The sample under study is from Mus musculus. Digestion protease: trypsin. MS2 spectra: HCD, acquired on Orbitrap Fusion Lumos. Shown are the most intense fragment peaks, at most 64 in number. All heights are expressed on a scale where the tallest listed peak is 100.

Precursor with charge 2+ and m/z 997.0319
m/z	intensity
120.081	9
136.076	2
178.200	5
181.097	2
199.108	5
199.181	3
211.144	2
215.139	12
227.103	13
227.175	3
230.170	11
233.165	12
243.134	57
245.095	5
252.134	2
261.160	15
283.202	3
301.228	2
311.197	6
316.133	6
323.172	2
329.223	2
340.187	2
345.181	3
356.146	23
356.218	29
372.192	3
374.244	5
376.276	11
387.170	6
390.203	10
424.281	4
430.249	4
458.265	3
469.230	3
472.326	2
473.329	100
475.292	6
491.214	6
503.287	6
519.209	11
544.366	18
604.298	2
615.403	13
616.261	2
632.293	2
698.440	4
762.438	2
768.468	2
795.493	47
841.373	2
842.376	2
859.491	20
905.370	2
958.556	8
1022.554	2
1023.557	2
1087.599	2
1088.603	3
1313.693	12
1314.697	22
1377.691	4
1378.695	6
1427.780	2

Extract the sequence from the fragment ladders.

The precursor's neutral mass is 1992.049 Da, given m/z 997.0319 and charge 2+.

y ions in order from the C-terminus, measured from water plus a proton (19.018):
y1 376.276: +357.258 = K(+229.16)
y2 473.329: +97.053 = P
y3 544.366: +71.037 = A
y4 615.403: +71.037 = A
y5 762.438: +147.035 = M(+15.99)
y6 859.491: +97.053 = P
y7 1022.554: +163.063 = Y
y? 1377.691: +355.137 = a gap of unknown composition
Final y -> MH+: 615.37 = a gap of unknown composition

Reading the b ions from the N-terminus, with a proton (1.007) as the start:
b2 243.134: +242.127 = possibly E + L/I
b3 356.218: +113.084 = L/I
b4 503.287: +147.069 = F

From b 503.287, y 1377.691 and the neutral mass: 113.09 = L/I

These steps get as far as [242.127]LFL[355.137]YPM[+15.9949]AAPK[+229.1629], leaving the gaps open. L is written for L/I.

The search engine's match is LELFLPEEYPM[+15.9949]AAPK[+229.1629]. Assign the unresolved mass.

242.127 = LE (calculated 242.127)
355.137 = PEE (calculated 355.138)
Peptide mass: 1992.048 Da (calculated).

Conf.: 99%
Ion assignments: immonium F = 120.081, immonium Y = 136.076, int. PE-CO = 199.108, int. LP = 211.144, a2 = 215.139, int. PE = 227.103, whole tag = 230.170, int. LF-CO = 233.165, b2 = 243.134, int. PM[+15.9949] = 245.095, int. LF = 261.160, int. PM[+15.9949]A = 316.133, int. LPE = 340.187, int. PEE = 356.146, b3 = 356.218, int. ELF-H2O = 372.192, int. LFL = 374.244, y1 = 376.276, int. PM[+15.9949]AA = 387.170, int. ELF = 390.203, int. LPEE = 469.230, y2 = 473.329, a4 = 475.292, b4 = 503.287, int. PEEY = 519.209, y3 = 544.366, y4 = 615.403, int. PEEYP = 616.261, y5-CH4SO = 698.440, y5 = 762.438, y6-CH4SO = 795.493, y6 = 859.491, y7-CH4SO = 958.556, y7 = 1022.554, y7 M+1 = 1023.557, y8-CH4SO = 1087.599, y8-CH4SO M+1 = 1088.603, y10-CH4SO = 1313.693, y10 = 1377.691